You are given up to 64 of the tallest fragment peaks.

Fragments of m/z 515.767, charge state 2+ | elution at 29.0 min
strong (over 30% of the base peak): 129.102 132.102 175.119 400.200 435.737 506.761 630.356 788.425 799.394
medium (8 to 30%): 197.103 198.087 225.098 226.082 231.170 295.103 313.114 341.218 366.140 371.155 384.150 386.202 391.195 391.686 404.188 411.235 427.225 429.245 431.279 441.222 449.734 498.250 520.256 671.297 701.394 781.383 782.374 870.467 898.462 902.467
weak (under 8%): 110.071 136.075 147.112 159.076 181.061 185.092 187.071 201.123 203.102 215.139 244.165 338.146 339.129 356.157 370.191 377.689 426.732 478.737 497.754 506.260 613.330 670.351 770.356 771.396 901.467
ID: QNSAIINDR, 99%
Formula: C41H71N15O16 | Calculated monoisotopic mass: 1029.5203 Da | Bonds covered: 6 of 8 | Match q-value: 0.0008
Peaks accounted for:
175.119  y1
225.098  b2-H2O
226.082  b2-NH3
313.114  b3-NH3
341.218  int(IIN)
384.150  b4-NH3
386.202  y7-NH3 2+
404.188  y3
506.761  p-H2O 2+
613.330  y5-NH3
630.356  y5
701.394  y6
771.396  y7-NH3
788.425  y7
902.467  y8

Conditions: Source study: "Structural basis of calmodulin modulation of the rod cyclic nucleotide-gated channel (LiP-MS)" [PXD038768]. The sample is from Bos taurus. Experimental condition: material: rod outer segment membranes. The digestion used trypsin. The measurements used Orbitrap Exploris 480 as the mass spectrometer and HCD for fragmentation.